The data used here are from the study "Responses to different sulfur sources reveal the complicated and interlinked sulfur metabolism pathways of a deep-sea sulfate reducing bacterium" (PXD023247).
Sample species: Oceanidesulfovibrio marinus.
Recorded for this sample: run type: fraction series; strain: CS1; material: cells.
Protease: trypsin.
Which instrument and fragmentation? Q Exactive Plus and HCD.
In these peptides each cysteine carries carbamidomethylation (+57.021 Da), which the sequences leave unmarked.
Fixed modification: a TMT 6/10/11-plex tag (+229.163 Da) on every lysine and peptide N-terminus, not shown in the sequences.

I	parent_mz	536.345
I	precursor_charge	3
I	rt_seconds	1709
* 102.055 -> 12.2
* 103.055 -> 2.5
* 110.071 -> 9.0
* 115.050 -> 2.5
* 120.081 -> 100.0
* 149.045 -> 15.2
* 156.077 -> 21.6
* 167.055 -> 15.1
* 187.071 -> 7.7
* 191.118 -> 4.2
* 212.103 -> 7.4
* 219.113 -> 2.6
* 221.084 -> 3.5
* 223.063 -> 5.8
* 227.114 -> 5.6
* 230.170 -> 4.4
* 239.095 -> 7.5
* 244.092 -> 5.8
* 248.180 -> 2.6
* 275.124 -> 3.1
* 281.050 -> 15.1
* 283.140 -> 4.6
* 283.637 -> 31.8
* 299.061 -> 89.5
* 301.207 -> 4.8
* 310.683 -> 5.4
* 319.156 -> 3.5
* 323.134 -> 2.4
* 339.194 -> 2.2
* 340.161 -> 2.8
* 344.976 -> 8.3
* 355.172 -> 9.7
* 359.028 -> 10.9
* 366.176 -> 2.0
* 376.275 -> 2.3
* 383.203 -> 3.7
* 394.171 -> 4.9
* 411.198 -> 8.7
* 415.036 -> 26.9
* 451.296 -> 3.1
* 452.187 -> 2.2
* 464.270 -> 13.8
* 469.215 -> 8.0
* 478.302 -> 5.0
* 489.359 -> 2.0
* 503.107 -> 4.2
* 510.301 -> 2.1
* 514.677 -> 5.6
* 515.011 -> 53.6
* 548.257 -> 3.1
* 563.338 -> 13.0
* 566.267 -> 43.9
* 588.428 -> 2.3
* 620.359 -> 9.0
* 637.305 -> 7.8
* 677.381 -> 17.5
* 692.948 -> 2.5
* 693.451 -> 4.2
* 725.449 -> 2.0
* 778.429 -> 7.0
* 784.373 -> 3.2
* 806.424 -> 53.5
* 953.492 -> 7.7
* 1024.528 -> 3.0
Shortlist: {"KLGM[+15.9949]DVIK": 0.90}
Explained intensity: 9% | Cleavages seen: 3 of 7 | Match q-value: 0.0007 | Observed mass: 1606.013 Da | Residues whose order the peaks leave open: K1-D5
Ion assignments: {"230.17": "tag ion", "376.28": "y1+", "489.36": "y2+", "510.30": "b5++", "515.01": "p-CH4SO+++", "588.43": "y3+"}